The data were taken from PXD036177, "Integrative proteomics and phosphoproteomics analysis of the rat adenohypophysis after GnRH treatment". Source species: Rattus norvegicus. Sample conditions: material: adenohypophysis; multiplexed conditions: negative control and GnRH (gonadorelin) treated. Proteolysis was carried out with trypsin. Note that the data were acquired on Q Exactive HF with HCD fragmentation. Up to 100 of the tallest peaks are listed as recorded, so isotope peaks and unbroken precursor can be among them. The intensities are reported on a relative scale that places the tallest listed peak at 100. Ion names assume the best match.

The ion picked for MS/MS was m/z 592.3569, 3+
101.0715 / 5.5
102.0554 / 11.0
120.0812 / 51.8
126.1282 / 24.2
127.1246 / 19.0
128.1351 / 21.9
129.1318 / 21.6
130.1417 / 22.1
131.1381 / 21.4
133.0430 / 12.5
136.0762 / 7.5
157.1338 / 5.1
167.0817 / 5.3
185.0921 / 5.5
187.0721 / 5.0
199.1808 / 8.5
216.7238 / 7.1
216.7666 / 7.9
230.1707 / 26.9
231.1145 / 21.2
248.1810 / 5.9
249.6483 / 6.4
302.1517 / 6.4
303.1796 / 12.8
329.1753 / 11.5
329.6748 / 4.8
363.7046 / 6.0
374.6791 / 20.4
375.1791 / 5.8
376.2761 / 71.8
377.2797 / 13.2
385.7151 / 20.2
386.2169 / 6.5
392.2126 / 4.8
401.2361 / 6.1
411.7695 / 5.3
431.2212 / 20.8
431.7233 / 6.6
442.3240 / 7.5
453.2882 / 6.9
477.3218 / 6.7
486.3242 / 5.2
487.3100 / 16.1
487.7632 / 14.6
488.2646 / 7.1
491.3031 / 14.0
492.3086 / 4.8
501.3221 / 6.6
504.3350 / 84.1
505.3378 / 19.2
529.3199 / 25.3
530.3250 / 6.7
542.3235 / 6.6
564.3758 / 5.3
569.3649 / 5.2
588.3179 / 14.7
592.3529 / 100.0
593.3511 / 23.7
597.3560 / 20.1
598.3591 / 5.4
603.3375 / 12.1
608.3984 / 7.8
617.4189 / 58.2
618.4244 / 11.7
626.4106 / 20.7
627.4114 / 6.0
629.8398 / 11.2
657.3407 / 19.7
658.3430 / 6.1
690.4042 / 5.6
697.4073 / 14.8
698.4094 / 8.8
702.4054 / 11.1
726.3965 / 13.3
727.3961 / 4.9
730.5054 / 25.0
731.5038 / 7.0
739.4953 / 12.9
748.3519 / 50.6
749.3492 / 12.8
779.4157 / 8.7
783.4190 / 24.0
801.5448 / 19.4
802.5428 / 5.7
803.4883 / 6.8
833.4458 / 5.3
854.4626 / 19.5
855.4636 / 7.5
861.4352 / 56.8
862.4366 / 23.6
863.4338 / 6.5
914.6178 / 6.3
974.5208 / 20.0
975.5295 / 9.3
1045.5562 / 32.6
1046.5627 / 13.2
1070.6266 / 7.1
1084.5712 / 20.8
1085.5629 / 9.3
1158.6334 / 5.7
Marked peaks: 376.2761 y1 | 504.3350 y2 | 617.4189 y3 | 730.5054 y4 | 801.5448 y5 | 914.6178 y6 | 588.3179 b3 | 748.3519 b4 | 861.4352 b5 | 974.5208 b6 | 1045.5562 b7 | 1158.6334 b8 | 486.3242 y2-H2O | 487.3100 y2-NH3 | 592.3529 precursor+++ | 101.0715 Q immonium | 102.0554 E immonium | 133.0430 C(cam) immonium | 230.1707 whole tag | 126.1282 tag reporter | 127.1246 tag reporter | 128.1351 tag reporter | 129.1318 tag reporter | 130.1417 tag reporter | 131.1381 tag reporter | 377.2797 y1 13C | 505.3378 y2 13C | 618.4244 y3 13C | 731.5038 y4 13C | 749.3492 b4 13C | 802.5428 y5 13C | 862.4366 b5 13C | 863.4338 b5 13C2 | 975.5295 b6 13C | 1046.5627 b7 13C
Best match: [+229.1629]-TEQC[+57.0215]LLALLQK[+229.1629]
Confidence in the match: 99%
Calculated monoisotopic mass: 1774.0428 Da
Cleavages seen: 8 of 10
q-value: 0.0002
Source protein: Tyrosine-protein kinase BAZ1B (Baz1b, A6J0E2)
Location: 1425-1435
Measured neutral mass: 1774.049 Da